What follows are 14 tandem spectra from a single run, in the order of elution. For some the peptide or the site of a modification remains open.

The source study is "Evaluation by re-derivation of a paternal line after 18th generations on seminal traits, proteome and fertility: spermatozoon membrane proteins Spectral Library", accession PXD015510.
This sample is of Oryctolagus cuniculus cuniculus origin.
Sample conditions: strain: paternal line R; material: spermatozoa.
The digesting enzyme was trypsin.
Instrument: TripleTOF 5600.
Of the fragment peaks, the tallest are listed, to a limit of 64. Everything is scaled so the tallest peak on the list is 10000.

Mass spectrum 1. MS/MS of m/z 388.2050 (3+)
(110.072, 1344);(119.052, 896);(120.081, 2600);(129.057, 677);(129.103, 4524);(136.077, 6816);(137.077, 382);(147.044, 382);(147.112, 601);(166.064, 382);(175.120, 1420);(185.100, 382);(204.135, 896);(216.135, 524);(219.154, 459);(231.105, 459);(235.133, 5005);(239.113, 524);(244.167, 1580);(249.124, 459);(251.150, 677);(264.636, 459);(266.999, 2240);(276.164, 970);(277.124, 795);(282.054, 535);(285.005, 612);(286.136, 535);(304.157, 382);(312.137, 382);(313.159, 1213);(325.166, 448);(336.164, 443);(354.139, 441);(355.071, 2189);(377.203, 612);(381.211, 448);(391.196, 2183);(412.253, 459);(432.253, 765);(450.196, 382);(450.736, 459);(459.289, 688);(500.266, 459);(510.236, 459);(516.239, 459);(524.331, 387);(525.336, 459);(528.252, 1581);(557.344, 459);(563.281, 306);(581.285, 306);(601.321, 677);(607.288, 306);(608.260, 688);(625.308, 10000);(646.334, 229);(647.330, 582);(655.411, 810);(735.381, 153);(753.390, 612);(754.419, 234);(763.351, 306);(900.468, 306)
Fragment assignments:
| m/z | ion |
|---|---|
| 175.120 | y1 +R |
| 391.196 | y3 +TD |
| 528.252 | y4 +H |
| 625.308 | y5 +P |
| 313.159 | y5^2 |
| 753.390 | y6 +K |
| 377.203 | y6^2 |
| 900.468 | y7 +F |
| 450.736 | y7^2 |
| 500.266 | y8^2 +V |
| 510.236 | y4-H2O |
| 607.288 | y5-H2O |
| 735.381 | y6-H2O |
| 239.113 | internal HT |
| 336.164 | internal PHT |
| 354.139 | internal HTD |
| 110.072 | immonium H |
| 120.081 | immonium F |
| 136.077 | immonium Y |
Ranked matches:
- YVFKPHTDR (firm)
PTMs: none
Intensity explained: 47%
Bond coverage: 7 of 8
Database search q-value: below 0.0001

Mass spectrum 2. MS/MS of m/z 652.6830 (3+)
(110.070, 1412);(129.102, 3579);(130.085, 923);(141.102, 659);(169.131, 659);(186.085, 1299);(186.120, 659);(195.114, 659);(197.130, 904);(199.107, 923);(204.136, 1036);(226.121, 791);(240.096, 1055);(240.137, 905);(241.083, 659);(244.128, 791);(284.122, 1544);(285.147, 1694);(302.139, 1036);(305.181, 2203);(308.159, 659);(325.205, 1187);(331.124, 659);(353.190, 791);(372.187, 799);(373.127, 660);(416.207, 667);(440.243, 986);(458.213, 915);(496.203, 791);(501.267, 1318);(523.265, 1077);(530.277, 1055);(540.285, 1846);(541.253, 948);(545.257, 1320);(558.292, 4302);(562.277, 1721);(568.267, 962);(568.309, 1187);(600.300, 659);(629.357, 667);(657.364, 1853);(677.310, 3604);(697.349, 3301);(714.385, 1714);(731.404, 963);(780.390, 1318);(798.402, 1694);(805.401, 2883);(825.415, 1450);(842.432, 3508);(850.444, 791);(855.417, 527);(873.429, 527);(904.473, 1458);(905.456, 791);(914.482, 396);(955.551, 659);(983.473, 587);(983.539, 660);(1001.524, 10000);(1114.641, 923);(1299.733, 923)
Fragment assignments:
| m/z | ion |
|---|---|
| 204.136 | y2 +GK |
| 305.181 | y3 +T |
| 562.277 | y5 +QE |
| 677.310 | y6 +D |
| 805.401 | y7 +K |
| 904.473 | y8 +V |
| 1001.524 | y9 +P |
| 501.267 | y9^2 |
| 850.444 | y16^2 |
| 914.482 | y17^2 +Q |
| 372.187 | b3 +KQD |
| 558.292 | b5 +SV |
| 657.364 | b6 +V |
| 714.385 | b7 +G |
| 842.432 | b8 +Q |
| 905.456 | b17^2 |
| 129.102 | y1-H2O |
| 130.085 | y1-NH3 |
| 416.207 | y4-H2O |
| 545.257 | y5-NH3 |
| 240.137 | b2-NH3 |
| 540.285 | b5-H2O |
| 541.253 | b5-NH3 |
| 697.349 | b7-NH3 |
| 825.415 | b8-NH3 |
| 629.357 | a6 |
| 186.085 | internal GQ |
| 197.130 | internal PV |
| 244.128 | internal KD |
| 331.124 | internal QDS |
| 568.309 | internal PVKDQ |
Ranked matches:
- KQDSVVGQIPVKDQETGK (firm)
PTMs: none
Intensity explained: 66%
Bond coverage: 15 of 17
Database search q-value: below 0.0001

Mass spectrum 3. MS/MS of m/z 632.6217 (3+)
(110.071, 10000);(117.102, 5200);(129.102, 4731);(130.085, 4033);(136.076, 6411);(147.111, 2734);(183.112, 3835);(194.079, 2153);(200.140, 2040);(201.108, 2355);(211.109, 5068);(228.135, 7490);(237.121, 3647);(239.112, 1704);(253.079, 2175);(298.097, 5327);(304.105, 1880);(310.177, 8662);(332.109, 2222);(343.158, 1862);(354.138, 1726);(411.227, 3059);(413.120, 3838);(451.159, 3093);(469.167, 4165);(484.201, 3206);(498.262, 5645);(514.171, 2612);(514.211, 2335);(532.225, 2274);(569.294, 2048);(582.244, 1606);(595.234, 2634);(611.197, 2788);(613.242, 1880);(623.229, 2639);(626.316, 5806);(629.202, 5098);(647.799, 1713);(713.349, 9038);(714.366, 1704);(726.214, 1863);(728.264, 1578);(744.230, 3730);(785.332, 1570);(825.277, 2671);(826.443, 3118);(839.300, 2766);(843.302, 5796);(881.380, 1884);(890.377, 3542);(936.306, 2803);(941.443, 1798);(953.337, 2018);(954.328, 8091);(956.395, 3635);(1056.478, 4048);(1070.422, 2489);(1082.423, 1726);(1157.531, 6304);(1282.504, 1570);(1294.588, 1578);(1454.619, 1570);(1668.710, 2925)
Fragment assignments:
| m/z | ion |
|---|---|
| 147.111 | y1 +K |
| 310.177 | y2 +Y |
| 411.227 | y3 +T |
| 498.262 | y4 +S |
| 569.294 | y5 +A |
| 626.316 | y6 +G |
| 713.349 | y7 +S |
| 826.443 | y8 +I |
| 941.443 | y9 +D |
| 1056.478 | y10 +D |
| 1157.531 | y11 +T |
| 1294.588 | y12 +H |
| 647.799 | y12^2 |
| 1454.619 | y13 +C(cam) |
| 785.332 | y14^2 +D |
| 1668.710 | y15 +V |
| 228.135 | b2 +VQ |
| 1070.422 | b9 |
| 129.102 | y1-H2O |
| 130.085 | y1-NH3 |
| 890.377 | y16-NH3^2 |
| 211.109 | b2-NH3 |
| 200.140 | a2 |
| 298.097 | internal C(cam)H |
| 332.109 | internal TDD |
| 354.138 | internal HTD |
| 469.167 | internal HTDD |
| 514.171 | internal DC(cam)HT |
| 110.071 | immonium H |
| 136.076 | immonium Y |
Ranked matches:
- VQVDC(cam)HTDDISGASTYK (firm)
PTMs: carbamidomethylation on C5
Intensity explained: 56%
Bond coverage: 15 of 16
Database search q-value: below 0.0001

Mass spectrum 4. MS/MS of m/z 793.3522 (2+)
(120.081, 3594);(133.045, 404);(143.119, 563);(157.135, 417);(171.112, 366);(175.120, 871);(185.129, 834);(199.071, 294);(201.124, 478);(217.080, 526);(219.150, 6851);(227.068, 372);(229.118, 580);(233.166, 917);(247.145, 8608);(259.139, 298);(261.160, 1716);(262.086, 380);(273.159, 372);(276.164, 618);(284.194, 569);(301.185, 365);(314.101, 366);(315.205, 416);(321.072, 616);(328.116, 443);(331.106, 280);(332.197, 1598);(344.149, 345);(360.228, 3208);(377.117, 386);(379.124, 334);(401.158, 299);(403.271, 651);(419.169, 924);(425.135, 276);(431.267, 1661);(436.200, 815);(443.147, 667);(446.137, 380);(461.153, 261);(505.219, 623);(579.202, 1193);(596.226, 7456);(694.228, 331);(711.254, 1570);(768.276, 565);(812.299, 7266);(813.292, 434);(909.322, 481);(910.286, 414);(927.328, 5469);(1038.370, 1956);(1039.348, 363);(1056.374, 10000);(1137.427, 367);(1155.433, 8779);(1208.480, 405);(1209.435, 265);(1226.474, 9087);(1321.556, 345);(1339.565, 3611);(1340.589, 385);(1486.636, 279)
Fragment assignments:
| m/z | ion |
|---|---|
| 175.120 | y1 +R |
| 276.164 | y2 +T |
| 436.200 | y3 +C(cam) |
| 596.226 | y4 +C(cam) |
| 711.254 | y5 +D |
| 812.299 | y6 +T |
| 927.328 | y7 +D |
| 1056.374 | y8 +E |
| 1155.433 | y9 +V |
| 1226.474 | y10 +A |
| 1339.565 | y11 +L |
| 1486.636 | y12 +F |
| 247.145 | b2 +VF |
| 360.228 | b3 +L |
| 431.267 | b4 +A |
| 259.139 | y2-NH3 |
| 419.169 | y3-NH3 |
| 579.202 | y4-NH3 |
| 694.228 | y5-NH3 |
| 909.322 | y7-H2O |
| 910.286 | y7-NH3 |
| 1038.370 | y8-H2O |
| 1039.348 | y8-NH3 |
| 1137.427 | y9-H2O |
| 1208.480 | y10-H2O |
| 1209.435 | y10-NH3 |
| 1321.556 | y11-H2O |
| 219.150 | a2 |
| 403.271 | a4 |
| 143.119 | internal AV-CO |
| 157.135 | internal LA-CO |
| 171.112 | internal AV |
| 185.129 | internal LA |
| 199.071 | internal DT-H2O |
| 201.124 | internal VE-CO |
| 217.080 | internal DT |
| 229.118 | internal VE |
| 233.166 | internal FL-CO |
| 261.160 | internal FL |
| 262.086 | internal C(cam)T |
| 284.194 | internal LAV |
| 332.197 | internal FLA |
| 461.153 | internal EDTD |
| 120.081 | immonium F |
Ranked matches:
- VFLAVEDTDC(cam)C(cam)TR (firm)
PTMs: carbamidomethylation on C10 and carbamidomethylation on C11
Intensity explained: 92%
Bond coverage: 12 of 12
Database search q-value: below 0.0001

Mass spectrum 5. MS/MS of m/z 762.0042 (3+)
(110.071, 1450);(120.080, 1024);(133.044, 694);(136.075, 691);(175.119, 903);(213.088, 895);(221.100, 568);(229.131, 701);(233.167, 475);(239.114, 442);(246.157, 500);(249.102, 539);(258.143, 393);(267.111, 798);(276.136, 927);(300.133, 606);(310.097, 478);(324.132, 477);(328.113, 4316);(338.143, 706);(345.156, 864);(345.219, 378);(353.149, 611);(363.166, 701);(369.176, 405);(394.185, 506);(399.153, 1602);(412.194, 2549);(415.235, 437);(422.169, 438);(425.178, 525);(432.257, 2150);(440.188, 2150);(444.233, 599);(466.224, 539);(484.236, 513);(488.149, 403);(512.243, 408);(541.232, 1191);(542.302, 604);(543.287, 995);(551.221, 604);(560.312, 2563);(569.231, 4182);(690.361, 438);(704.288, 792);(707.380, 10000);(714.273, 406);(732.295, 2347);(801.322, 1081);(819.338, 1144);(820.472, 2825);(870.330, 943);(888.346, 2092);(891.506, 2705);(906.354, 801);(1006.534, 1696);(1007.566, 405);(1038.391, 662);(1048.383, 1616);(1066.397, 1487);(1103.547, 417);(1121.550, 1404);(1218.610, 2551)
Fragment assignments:
| m/z | ion |
|---|---|
| 175.119 | y1 +R |
| 246.157 | y2 +A |
| 345.219 | y3 +V |
| 432.257 | y4 +S |
| 560.312 | y5 +Q |
| 707.380 | y6 +F |
| 820.472 | y7 +I |
| 891.506 | y8 +A |
| 1006.534 | y9 +D |
| 1121.550 | y10 +D |
| 1218.610 | y11 +P |
| 440.188 | b5 |
| 569.231 | b6 +E |
| 732.295 | b7 +Y |
| 819.338 | b8 +S |
| 906.354 | b9 +S |
| 1066.397 | b10 +C(cam) |
| 229.131 | y2-NH3 |
| 415.235 | y4-NH3 |
| 542.302 | y5-H2O |
| 543.287 | y5-NH3 |
| 690.361 | y6-NH3 |
| 1103.547 | y10-H2O |
| 551.221 | b6-H2O |
| 714.273 | b7-H2O |
| 801.322 | b8-H2O |
| 888.346 | b9-H2O |
| 1048.383 | b10-H2O |
| 412.194 | a5 |
| 541.232 | a6 |
| 1038.391 | a10 |
| 213.088 | internal PD |
| 258.143 | internal SVA |
| 276.136 | internal FQ |
| 328.113 | internal PDD |
| 338.143 | internal AHE |
| 345.156 | internal FQS-H2O |
| 363.166 | internal FQS |
| 399.153 | internal PDDA |
| 425.178 | internal SAHE |
| 110.071 | immonium H |
| 120.080 | immonium F |
| 133.044 | immonium C(cam) |
| 136.075 | immonium Y |
Ranked matches:
- SGSAHEYSSC(cam)PDDAIFQSVAR (firm)
PTMs: carbamidomethylation on C10
Intensity explained: 86%
Bond coverage: 16 of 20
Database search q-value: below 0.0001

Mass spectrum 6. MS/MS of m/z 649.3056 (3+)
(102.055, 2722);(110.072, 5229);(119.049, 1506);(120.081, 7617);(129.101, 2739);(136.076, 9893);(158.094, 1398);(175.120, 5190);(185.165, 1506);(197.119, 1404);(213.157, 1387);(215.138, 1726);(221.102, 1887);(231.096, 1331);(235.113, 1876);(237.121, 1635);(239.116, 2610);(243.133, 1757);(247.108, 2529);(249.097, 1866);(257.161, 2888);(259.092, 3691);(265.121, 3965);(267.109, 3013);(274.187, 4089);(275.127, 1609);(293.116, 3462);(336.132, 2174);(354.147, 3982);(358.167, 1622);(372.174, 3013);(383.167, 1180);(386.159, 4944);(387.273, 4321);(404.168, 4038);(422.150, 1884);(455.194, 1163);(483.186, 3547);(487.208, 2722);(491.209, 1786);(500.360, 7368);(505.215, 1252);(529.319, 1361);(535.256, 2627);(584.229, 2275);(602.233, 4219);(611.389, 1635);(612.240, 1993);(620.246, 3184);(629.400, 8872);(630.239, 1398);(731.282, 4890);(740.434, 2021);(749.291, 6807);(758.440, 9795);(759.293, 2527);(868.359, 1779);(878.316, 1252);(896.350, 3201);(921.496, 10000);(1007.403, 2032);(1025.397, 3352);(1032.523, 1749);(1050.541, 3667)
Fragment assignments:
| m/z | ion |
|---|---|
| 175.120 | y1 +R |
| 274.187 | y2 +V |
| 387.273 | y3 +I |
| 500.360 | y4 +L |
| 629.400 | y5 +E |
| 758.440 | y6 +E |
| 921.496 | y7 +Y |
| 1050.541 | y8 +E |
| 267.109 | b2 +EH |
| 404.168 | b3 +H |
| 505.215 | b4 +T |
| 620.246 | b5 +D |
| 749.291 | b6 +E |
| 896.350 | b7 +F |
| 1025.397 | b8 +E |
| 158.094 | y1-NH3 |
| 257.161 | y2-NH3 |
| 611.389 | y5-H2O |
| 740.434 | y6-H2O |
| 1032.523 | y8-H2O |
| 249.097 | b2-H2O |
| 386.159 | b3-H2O |
| 487.208 | b4-H2O |
| 602.233 | b5-H2O |
| 731.282 | b6-H2O |
| 1007.403 | b8-H2O |
| 102.055 | a1 |
| 239.116 | a2 |
| 868.359 | a7 |
| 215.138 | internal EL-CO |
| 231.096 | internal EE-CO |
| 243.133 | internal EL |
| 259.092 | internal EE |
| 275.127 | internal HH |
| 293.116 | internal EY |
| 372.174 | internal EEL |
| 483.186 | internal HTDE |
| 110.072 | immonium H |
| 120.081 | immonium F |
| 136.076 | immonium Y |
Ranked matches:
- EHHTDEFEYEELIVR (firm)
PTMs: none
Intensity explained: 77%
Bond coverage: 13 of 14
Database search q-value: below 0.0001

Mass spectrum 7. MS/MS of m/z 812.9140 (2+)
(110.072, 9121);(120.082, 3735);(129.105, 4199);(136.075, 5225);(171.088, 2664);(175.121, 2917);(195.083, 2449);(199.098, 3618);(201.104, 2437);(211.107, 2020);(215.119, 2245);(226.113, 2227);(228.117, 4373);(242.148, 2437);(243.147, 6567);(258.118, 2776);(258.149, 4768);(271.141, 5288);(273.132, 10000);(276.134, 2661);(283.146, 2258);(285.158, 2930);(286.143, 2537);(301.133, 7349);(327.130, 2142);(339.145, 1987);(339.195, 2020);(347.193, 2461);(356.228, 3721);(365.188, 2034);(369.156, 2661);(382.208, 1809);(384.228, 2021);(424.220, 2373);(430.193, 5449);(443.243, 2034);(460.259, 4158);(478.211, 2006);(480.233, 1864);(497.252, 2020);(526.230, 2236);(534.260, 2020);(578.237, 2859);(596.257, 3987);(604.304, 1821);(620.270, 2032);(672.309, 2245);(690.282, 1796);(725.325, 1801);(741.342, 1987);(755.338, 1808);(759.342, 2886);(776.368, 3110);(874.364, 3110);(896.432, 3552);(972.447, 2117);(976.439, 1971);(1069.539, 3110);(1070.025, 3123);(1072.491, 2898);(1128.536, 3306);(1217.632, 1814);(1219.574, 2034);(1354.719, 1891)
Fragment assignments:
| m/z | ion |
|---|---|
| 347.193 | y3 +AEK |
| 604.304 | y5 +AW |
| 1128.536 | y10 |
| 271.141 | b4 |
| 384.228 | b5 +L |
| 129.105 | y1-H2O |
| 258.149 | y2-H2O |
| 243.147 | a4 |
| 356.228 | a5 |
| 110.072 | immonium H |
Ranked matches:
- GGGVLIGGHSWAWAEK (good)
PTMs: none
Intensity explained: 22%
Bond coverage: 5 of 15
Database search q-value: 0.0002

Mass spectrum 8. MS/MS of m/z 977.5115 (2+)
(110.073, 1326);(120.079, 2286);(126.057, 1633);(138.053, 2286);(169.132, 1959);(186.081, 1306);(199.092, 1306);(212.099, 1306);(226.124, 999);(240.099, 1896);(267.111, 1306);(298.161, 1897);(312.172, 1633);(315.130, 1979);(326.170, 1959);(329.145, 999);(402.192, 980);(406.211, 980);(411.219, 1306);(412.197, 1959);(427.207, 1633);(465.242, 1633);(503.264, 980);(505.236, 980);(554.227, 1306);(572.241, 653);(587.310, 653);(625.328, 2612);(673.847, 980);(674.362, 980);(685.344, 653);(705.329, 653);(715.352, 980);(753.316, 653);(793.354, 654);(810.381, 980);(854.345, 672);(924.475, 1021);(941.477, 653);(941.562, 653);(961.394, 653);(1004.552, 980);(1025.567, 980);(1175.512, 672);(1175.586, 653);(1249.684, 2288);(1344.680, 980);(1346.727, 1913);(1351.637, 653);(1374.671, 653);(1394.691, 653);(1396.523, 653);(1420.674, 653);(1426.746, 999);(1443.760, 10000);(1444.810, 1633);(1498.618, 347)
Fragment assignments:
| m/z | ion |
|---|---|
| 674.362 | y6 |
| 1249.684 | y12 |
| 625.328 | y12^2 |
| 1346.727 | y13 +P |
| 1443.760 | y14 +P |
| 315.130 | b4 |
| 1426.746 | y14-NH3 |
| 240.099 | b3-H2O |
| 406.211 | internal PPPN |
| 503.264 | internal PPPPN |
| 120.079 | immonium F |
Ranked matches:
- (ac)-SAGGPVPPPPNPAVSFPAPR (good)
PTMs: acetylation on the N-terminus
Intensity explained: 35%
Bond coverage: 5 of 19
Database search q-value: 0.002

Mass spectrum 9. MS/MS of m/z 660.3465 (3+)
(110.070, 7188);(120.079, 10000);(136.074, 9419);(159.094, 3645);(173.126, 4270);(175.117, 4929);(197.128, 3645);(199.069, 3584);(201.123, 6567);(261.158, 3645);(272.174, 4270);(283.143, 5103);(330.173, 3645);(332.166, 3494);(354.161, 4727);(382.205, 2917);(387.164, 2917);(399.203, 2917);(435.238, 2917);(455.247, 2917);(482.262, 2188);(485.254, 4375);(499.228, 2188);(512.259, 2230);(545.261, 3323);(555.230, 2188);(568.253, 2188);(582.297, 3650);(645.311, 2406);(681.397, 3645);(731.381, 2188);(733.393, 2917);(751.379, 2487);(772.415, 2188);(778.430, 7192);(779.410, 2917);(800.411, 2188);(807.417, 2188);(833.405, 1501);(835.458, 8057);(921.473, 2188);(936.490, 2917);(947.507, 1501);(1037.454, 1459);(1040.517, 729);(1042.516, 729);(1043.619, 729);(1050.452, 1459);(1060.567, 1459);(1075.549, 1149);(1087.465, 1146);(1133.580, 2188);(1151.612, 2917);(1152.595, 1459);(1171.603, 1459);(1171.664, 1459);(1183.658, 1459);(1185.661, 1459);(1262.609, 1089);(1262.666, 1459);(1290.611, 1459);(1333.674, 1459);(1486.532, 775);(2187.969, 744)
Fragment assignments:
| m/z | ion |
|---|---|
| 175.117 | y1 +R |
| 272.174 | y2 +P |
| 435.238 | y3 +Y |
| 582.297 | y4 +F |
| 778.430 | y6 +PV |
| 835.458 | y7 +G |
| 936.490 | y8 +T |
| 201.123 | b2 +SL |
| 283.143 | y4-NH3^2 |
| 1133.580 | y10-H2O |
| 1262.609 | y11-NH3 |
| 1333.674 | y12-NH3 |
| 173.126 | a2 |
| 120.079 | immonium F |
| 136.074 | immonium Y |
Ranked matches:
- SLESLVAQNTTGPVFYPR (good)
PTMs: none
Intensity explained: 39%
Bond coverage: 8 of 17
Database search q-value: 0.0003

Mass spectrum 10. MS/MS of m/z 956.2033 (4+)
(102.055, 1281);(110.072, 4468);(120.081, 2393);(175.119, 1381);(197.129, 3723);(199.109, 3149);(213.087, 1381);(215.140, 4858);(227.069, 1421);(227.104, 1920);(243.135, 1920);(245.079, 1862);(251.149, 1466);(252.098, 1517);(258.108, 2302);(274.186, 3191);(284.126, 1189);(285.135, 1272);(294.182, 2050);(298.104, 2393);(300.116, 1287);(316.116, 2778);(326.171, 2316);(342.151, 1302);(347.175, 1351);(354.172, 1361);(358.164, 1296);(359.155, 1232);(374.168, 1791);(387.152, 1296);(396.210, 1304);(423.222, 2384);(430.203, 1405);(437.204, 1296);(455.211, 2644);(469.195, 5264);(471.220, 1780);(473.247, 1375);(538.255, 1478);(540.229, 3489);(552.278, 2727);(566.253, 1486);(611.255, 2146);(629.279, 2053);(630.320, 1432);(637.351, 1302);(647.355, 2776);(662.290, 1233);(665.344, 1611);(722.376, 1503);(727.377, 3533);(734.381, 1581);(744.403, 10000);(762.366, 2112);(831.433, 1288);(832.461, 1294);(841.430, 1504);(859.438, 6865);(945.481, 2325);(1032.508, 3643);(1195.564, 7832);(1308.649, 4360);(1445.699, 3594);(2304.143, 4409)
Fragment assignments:
| m/z | ion |
|---|---|
| 175.119 | y1 +R |
| 274.186 | y2 +V |
| 647.355 | y5 +PFE |
| 744.403 | y6 +P |
| 945.481 | y8 +SN |
| 473.247 | y8^2 |
| 1032.508 | y9 +S |
| 1195.564 | y10 +Y |
| 1308.649 | y11 +L |
| 1445.699 | y12 +H |
| 2304.143 | y20 |
| 243.135 | b2 +EI |
| 629.279 | b6 |
| 630.320 | y5-NH3 |
| 727.377 | y6-NH3 |
| 841.430 | y7-NH3 |
| 354.172 | b3-H2O |
| 469.195 | b4-H2O |
| 540.229 | b5-H2O |
| 611.255 | b6-H2O |
| 102.055 | a1 |
| 215.140 | a2 |
| 197.129 | internal PV |
| 199.109 | internal PE-CO |
| 213.087 | internal DP |
| 227.104 | internal PE |
| 251.149 | internal HL |
| 258.108 | internal DAA |
| 294.182 | internal PPV |
| 298.104 | internal EDA-H2O |
| 316.116 | internal EDA |
| 326.171 | internal PVE |
| 358.164 | internal IED |
| 374.168 | internal PFE |
| 387.152 | internal EDAA |
| 423.222 | internal EPPV |
| 455.211 | internal PVEE |
| 110.072 | immonium H |
| 120.081 | immonium F |
Ranked matches:
- EIEDAAQFATTDPEPPVEELGHHLYSSNPPFEVR (good)
PTMs: none
Intensity explained: 73%
Bond coverage: 12 of 33
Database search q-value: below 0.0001

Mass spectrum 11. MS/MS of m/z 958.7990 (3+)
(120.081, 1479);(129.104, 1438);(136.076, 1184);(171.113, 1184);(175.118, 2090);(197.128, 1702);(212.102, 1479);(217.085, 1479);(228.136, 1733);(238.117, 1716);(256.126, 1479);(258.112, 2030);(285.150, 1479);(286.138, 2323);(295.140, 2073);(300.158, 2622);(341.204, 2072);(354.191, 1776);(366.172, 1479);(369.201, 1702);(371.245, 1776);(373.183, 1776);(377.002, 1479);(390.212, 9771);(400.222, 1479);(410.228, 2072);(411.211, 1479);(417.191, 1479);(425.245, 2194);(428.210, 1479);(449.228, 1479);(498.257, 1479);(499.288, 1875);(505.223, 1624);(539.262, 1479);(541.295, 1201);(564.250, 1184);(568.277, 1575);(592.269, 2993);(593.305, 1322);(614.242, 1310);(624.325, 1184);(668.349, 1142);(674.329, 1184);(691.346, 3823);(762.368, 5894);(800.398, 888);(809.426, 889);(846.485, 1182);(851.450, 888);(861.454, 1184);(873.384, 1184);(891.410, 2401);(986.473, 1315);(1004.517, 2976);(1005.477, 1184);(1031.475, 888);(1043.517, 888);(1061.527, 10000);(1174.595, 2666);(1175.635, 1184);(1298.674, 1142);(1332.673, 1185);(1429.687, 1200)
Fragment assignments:
| m/z | ion |
|---|---|
| 175.118 | y1 +R |
| 390.212 | y4 +SGA |
| 592.269 | y6 +SD |
| 691.346 | y7 +V |
| 762.368 | y8 +A |
| 891.410 | y9 +E |
| 1004.517 | y10 +L |
| 1061.527 | y11 +G |
| 1174.595 | y12 +L |
| 1332.673 | y14 +GT |
| 286.138 | b3 +VGE |
| 373.183 | y4-NH3 |
| 986.473 | y10-H2O |
| 1043.517 | y11-H2O |
| 129.104 | a2 |
| 171.113 | internal GL |
| 212.102 | internal GPG |
| 238.117 | internal PGT-H2O |
| 256.126 | internal PGT |
Ranked matches:
- VGEAGLLSVDC(cam)SEAGPGTLGLEAVSDSGAR (good)
PTMs: carbamidomethylation on C11
Intensity explained: 46%
Bond coverage: 11 of 29
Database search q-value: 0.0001

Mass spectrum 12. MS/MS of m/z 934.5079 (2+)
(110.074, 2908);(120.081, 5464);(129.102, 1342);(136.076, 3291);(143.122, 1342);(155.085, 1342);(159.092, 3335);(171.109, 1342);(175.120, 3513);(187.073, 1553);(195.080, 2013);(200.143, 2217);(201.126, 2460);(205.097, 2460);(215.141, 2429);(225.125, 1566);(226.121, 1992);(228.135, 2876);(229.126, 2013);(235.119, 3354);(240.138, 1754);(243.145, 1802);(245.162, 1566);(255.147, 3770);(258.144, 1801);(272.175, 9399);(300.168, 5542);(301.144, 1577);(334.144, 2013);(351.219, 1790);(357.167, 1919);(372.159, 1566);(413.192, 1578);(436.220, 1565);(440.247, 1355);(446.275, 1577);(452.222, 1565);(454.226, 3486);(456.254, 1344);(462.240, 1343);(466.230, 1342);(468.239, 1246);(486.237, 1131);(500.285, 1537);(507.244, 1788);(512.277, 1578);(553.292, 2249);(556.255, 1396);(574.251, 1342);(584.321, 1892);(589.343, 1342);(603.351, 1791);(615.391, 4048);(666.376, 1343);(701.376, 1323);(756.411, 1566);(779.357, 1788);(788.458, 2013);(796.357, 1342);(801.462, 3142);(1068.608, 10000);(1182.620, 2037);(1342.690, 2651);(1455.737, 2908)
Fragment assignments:
| m/z | ion |
|---|---|
| 175.120 | y1 +R |
| 615.391 | y5 |
| 801.462 | y7 +AD |
| 1068.608 | y10 +PGL |
| 1342.690 | y12 +C(cam)N |
| 1455.737 | y13 +L |
| 300.168 | b2 +WL |
| 272.175 | a2 |
| 159.092 | immonium W |
Ranked matches:
- WLLLC(cam)NPGLADVIVER (good)
PTMs: carbamidomethylation on C5
Intensity explained: 30%
Bond coverage: 7 of 15
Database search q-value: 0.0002

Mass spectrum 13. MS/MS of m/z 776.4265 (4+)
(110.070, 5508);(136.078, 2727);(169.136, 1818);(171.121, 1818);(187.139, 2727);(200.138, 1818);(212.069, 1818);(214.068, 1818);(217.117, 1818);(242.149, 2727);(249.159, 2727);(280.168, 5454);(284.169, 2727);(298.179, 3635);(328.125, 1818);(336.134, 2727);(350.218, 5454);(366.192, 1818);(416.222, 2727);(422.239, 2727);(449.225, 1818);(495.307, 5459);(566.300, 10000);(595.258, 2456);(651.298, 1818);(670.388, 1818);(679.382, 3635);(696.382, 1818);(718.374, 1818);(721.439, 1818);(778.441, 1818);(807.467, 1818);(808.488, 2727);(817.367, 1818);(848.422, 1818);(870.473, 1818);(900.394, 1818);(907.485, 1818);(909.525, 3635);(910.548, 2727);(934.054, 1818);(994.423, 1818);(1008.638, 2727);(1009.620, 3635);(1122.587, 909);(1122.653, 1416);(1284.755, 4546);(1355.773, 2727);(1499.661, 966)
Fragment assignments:
| m/z | ion |
|---|---|
| 808.488 | y7 |
| 909.525 | y8 +T |
| 1284.755 | y11 +YIV |
| 1355.773 | y12 +A |
| 934.054 | y17^2 |
| 350.218 | b3 +VIH |
| 566.300 | b5 +SE |
| 679.382 | b6 +L |
| 110.070 | immonium H |
| 136.078 | immonium Y |
Ranked matches:
- VIHSELQGGNNSPVTLTAYIVTSLLGYKK (good)
PTMs: none
Intensity explained: 33%
Bond coverage: 8 of 28
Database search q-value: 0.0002

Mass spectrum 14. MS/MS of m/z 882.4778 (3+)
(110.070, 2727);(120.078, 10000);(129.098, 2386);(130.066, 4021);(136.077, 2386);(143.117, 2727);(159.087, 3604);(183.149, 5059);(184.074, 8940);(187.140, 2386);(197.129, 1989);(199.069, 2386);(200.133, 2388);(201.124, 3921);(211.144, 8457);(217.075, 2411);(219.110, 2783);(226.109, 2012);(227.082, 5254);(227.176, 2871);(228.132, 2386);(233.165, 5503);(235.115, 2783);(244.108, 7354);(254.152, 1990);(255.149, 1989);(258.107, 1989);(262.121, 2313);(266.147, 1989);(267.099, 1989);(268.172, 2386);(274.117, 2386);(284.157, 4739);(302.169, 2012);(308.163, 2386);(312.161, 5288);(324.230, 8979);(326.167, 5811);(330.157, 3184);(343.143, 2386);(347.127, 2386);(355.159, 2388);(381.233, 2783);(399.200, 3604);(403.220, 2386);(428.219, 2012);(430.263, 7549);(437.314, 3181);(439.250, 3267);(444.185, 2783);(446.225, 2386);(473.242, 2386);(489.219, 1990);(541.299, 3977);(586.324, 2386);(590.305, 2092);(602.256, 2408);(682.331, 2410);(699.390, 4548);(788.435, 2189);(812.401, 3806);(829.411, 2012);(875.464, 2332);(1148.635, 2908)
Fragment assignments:
| m/z | ion |
|---|---|
| 430.263 | y4 |
| 244.108 | b2 +WG |
| 829.411 | b7 |
| 541.299 | y5-H2O |
| 120.078 | immonium F |
Ranked matches:
- WGIFDPLLIIDTIC(cam)LSTKEPSVK (tentative)